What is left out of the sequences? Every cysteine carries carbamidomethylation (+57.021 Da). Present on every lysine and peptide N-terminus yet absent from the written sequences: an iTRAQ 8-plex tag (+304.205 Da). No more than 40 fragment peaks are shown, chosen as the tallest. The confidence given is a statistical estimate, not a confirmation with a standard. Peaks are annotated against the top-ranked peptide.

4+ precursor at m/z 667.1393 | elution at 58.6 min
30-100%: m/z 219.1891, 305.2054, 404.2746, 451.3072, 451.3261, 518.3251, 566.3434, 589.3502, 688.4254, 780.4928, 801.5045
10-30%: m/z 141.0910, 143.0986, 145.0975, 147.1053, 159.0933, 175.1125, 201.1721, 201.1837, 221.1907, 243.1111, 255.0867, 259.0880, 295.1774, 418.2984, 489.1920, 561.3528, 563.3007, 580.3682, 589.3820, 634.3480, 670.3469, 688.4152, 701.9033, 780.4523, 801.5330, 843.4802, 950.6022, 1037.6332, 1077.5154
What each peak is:
ion	m/z
y1	451.3261
y2	566.3434
y7	1037.6332
b1	404.2746
b2	518.3251
b3	589.3502
b4	688.4254
b5	801.5045
Sequences that fit:
1. VNAVLLTDSNALLSGILTDK (high)
Elemental formula: C104[13C]14H205N29[15N]2O37
Monoisotopic mass: 2664.5523 Da
Precursor mass error: -9.1 ppm
Share of listed intensity explained: 39%
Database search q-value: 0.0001
Measured neutral mass: 2664.528 Da

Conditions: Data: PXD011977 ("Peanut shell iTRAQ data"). The sample analysed here came from Arachis hypogaea. Recorded for this sample: run type: fraction series; material: shell; extract: high-pH reversed-phase peptide fraction; itraq channels: mixed treatment conditions. Protease used: trypsin. Data were collected on TripleTOF 5600.